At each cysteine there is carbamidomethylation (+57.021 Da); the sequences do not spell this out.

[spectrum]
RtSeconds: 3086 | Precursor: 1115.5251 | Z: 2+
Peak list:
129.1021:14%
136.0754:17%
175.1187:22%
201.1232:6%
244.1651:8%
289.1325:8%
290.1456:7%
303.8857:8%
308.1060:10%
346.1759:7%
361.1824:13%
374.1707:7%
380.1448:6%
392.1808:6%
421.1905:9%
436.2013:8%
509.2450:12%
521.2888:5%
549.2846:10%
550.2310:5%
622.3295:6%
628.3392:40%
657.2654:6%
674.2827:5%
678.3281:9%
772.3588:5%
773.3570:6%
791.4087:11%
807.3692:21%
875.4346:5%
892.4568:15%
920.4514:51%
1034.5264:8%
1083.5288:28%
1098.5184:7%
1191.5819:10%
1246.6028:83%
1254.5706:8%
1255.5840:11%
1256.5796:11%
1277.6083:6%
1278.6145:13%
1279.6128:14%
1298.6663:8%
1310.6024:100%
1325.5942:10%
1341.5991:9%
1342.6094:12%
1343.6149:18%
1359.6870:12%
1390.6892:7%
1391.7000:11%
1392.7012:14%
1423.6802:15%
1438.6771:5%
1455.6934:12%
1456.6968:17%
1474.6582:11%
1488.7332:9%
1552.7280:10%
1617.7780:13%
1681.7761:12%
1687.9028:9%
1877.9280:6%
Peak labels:
175.1187: y1 +R
509.2450: y4 +GNY
622.3295: y5 +I
1098.5184: y9
1310.6024: y11 +PD
1423.6802: y12 +I
1552.7280: y13 +E
1681.7761: y14 +E
289.1325: b2 +KC
436.2013: b3 +F
549.2846: b4 +I
678.3281: b5 +E
807.3692: b6 +E
920.4514: b7 +I
1034.5264: y9-64
1246.6028: y11-64
1359.6870: y12-64
1488.7332: y13-64
1617.7780: y14-64
1877.9280: y16-64
521.2888: a4
892.4568: a7
1083.5288: precursor-64^2
421.1905: internal CFI
550.2310: internal CFIE
136.0754: Imm-Y
Ranked matches:
* KCFIEEIPDETM(ox)VIGNYR (secure, 99%)
Formula: C97H152N24O32S2 | Explained intensity: 56% | Backbone bonds with an ion: 10 of 17 | Protein: Transmembrane emp24 domain-containing protein 9 (TMED9, Q9BVK6) | Protein positions: 48-65 | Species: Homo sapiens | Measured neutral mass: 2229.036 Da | Residues the ladder does not order: K1-C2, P8-D9, E10-V13, G15-Y17

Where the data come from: Sample species: Homo sapiens. The digest was prepared with trypsin. The instrument in this experiment was Q Exactive; ions were fragmented by HCD.